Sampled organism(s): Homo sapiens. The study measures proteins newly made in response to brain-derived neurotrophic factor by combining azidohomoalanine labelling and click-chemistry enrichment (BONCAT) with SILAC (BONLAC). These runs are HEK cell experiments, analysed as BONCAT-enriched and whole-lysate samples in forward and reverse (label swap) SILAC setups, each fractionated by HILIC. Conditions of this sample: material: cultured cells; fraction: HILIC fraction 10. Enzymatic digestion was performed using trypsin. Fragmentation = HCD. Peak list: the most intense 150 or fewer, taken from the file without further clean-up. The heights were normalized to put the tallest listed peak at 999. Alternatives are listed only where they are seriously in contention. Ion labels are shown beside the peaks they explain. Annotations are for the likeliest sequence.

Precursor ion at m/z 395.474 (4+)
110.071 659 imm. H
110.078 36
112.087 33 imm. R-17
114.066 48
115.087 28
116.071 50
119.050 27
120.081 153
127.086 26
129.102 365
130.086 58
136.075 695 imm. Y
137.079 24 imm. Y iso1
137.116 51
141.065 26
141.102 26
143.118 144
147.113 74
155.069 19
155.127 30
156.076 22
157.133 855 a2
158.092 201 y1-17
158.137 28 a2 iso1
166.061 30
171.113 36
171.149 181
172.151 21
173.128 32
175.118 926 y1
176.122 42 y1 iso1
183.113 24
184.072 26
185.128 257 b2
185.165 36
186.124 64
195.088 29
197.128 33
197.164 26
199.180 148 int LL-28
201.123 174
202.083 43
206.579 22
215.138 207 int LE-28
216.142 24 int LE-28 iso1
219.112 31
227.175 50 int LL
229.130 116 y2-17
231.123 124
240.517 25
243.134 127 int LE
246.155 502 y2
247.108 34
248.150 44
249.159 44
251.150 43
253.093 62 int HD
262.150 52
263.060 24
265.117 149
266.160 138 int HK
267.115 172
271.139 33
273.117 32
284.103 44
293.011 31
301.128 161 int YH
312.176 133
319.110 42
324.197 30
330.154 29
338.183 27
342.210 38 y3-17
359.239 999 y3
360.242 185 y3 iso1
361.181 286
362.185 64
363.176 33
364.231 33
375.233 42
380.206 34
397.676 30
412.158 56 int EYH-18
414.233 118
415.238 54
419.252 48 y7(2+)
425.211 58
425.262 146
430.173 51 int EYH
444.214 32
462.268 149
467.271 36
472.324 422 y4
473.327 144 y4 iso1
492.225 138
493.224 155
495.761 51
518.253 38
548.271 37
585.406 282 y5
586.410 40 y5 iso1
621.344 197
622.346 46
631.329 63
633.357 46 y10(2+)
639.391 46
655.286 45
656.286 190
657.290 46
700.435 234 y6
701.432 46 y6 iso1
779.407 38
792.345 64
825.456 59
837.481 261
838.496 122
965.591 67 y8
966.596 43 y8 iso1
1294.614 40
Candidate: ALEYHKHDLLLAR
Probability correct: 99%
Formula: C72H115N21O19 | Monoisotopic mass: 1577.8678 Da | Bonds covered: 10 of 12 | Protein: G-protein-signaling modulator 1 (GPSM1, Q86YR5) | Position in protein: 85-97 | Species: Homo sapiens